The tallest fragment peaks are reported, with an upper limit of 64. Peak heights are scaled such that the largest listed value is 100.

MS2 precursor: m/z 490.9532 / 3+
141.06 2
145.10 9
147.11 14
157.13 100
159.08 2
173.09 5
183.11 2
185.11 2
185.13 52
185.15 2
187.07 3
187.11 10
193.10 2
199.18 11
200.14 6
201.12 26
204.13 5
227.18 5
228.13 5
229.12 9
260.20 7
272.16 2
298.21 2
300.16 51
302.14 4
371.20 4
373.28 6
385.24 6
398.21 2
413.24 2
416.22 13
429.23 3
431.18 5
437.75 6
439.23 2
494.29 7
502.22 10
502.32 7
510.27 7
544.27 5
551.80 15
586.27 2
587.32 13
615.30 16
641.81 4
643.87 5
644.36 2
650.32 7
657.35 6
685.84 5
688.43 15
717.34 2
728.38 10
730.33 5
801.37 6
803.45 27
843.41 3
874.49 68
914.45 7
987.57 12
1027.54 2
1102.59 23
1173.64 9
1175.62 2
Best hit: ALLADIADK[Carboxymethyl]ELLK
Estimated probability: 0.75
Neutral mass: 1469.838 Da
Identified fragments:
y1: 147.11
a2: 157.13
int. AD-CO: 159.08
b2: 185.13
int. AD: 187.07
int. LL-CO: 199.18
int. DI-CO: 201.12
int. LL: 227.18
int. DI: 229.12
y2: 260.20
b3: 298.21
int. LAD: 300.16
int. DK[Carboxymethyl]: 302.14
y3: 373.28
int. LLAD: 413.24
y7-NH3(2+): 429.23
int. DK[Carboxymethyl]E: 431.18
y7(2+): 437.75
y8(2+): 494.29
int. ADK[Carboxymethyl]E: 502.22
y4: 502.32
int. DK[Carboxymethyl]EL: 544.27
y9(2+): 551.80
y10(2+): 587.32
y11(2+): 643.87
y5: 688.43
y6: 803.45
y7: 874.49
y8: 987.57
y9: 1102.59
y10: 1173.64

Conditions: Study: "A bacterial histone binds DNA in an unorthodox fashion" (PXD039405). Sample conditions: organism: Bdellovibrio bacteriovorus; material: cells; extract: whole cell extract; method: Q Exactive, HCD, 120 min gradient. Enzymatic digestion was performed using trypsin. Method used for fragmentation: HCD.